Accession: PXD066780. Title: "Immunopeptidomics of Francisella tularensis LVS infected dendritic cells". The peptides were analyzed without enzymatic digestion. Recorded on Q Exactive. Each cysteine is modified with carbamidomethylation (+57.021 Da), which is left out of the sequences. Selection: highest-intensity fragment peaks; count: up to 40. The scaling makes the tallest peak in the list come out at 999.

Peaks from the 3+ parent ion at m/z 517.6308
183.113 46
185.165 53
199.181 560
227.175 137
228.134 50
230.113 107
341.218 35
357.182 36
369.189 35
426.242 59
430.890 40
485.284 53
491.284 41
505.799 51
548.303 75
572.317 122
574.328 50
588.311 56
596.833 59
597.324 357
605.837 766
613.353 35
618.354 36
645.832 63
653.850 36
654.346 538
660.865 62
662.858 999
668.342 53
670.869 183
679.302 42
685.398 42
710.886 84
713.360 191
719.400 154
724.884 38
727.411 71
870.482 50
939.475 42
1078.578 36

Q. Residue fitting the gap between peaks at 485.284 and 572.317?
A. The gap amounts to 87.033; the matching residue is serine (S) at residue mass 87.032.

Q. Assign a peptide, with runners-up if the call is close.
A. LLNPSRANLSVRPN, 0.99

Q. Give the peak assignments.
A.
199.181 → a2
227.175 → b2
228.134 → int LN
230.113 → y2
341.218 → b3
369.189 → y3-17
485.284 → y4
548.303 → y10-18^2+
572.317 → y5
574.328 → b11-18^2+
596.833 → y11-18^2+
597.324 → y11-17^2+
605.837 → y11^2+
653.850 → y12-18^2+
654.346 → y12-17^2+
662.858 → y12^2+
685.398 → y6
710.886 → y13-17^2+
719.400 → y13^2+
870.482 → y8

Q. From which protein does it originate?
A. V-set and immunoglobulin domain-containing protein 10 (Vsig10, D3YX43, Mus musculus), residues 25 to 38.

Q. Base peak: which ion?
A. The signal at m/z 662.858 is annotated y12^2+: the last 12 residues (NPSRANLSVRPN), charge 2+.

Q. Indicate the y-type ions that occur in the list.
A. y2, y4, y5, y6, y8, y11, y12 and y13.

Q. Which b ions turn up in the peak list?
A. b2 and b3.